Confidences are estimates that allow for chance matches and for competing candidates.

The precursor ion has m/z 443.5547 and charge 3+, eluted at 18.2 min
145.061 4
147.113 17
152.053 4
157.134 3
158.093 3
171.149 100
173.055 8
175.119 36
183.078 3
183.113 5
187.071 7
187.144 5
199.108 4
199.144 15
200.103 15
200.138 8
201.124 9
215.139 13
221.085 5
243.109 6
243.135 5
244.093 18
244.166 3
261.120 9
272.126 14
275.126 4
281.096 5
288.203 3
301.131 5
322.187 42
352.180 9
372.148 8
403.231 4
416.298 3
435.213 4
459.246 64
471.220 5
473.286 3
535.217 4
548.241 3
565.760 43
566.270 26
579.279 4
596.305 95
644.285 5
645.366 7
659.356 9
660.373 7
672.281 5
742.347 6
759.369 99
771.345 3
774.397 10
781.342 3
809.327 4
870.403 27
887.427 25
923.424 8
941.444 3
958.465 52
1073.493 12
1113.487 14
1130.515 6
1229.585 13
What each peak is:
ion	m/z
int. GD-CO	145.06
y1-NH3	158.09
a2	171.15
int. GD	173.06
y1	175.12
int. DA	187.07
b2	199.14
int. AQ	200.10
int. GDA	244.09
int. VGD	272.13
int. HH	275.13
int. YH	301.13
y2	322.19
y3	459.25
y7-NH3^2	471.22
y9^2	565.76
y4-NH3	579.28
y4	596.31
y5-NH3	742.35
y5	759.37
b8	870.40
y6	887.43
y7-NH3	941.44
y7	958.47
y8	1073.49
y9-NH3	1113.49
y9	1130.52
y10	1229.59
Sequence: VVGDAQYHHFR
ID confidence: very strong
Molecular formula: C60H85N19O16
Calculated monoisotopic mass: 1327.6422 Da
Precursor mass error: +0.1 ppm
Matched intensity: 76%
Bond coverage: 10 of 10
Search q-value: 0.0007
Source protein: Galectin-7 (LGALS7, P47929)
Organism: Homo sapiens
Precursor neutral mass: 1327.642 Da
Peptide ends: one end was not made by the enzyme
Order taken from the database: none

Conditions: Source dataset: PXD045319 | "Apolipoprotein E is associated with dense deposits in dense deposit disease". Source organism: Homo sapiens. Conditions of this sample: material: laser-microdissected glomeruli (FFPE kidney biopsy); clinical group: dense deposit disease. Digestion enzyme: trypsin.